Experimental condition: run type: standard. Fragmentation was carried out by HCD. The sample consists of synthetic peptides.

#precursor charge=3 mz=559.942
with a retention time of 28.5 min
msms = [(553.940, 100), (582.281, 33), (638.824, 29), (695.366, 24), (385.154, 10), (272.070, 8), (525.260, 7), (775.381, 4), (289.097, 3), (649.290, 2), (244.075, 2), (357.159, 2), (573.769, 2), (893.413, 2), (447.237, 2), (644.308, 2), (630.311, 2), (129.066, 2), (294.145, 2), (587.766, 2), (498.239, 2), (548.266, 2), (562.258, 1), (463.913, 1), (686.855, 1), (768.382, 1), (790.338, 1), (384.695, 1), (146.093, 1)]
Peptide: QC[Carbamidomethyl]LLNRPFSDNSAR (confidence 99%)
Modifications: carbamidomethylation on C2
Molecular formula: C69H112N24O23S
Monoisotopic mass: 1676.8053 Da
Intensity explained: 93%
Bonds covered: 8 of 13
Observed mass: 1676.804 Da
Stretches of unproven order: P7-F8, D10-R14
Peaks accounted for: b2-NH3 (272.070), b2 (289.097), b6-NH3++ (384.695), b3-NH3 (385.154), y12+++ (463.913), b4-NH3 (498.239), y9++ (525.260), prec-H2O+++ (553.940), y5 (562.258), y10-NH3++ (573.769), y10++ (582.281), y11-NH3++ (630.311), y11++ (638.824), y6 (649.290), y12-NH3++ (686.855), y12++ (695.366), b6-NH3 (768.382), y13++ (775.381), y8 (893.413)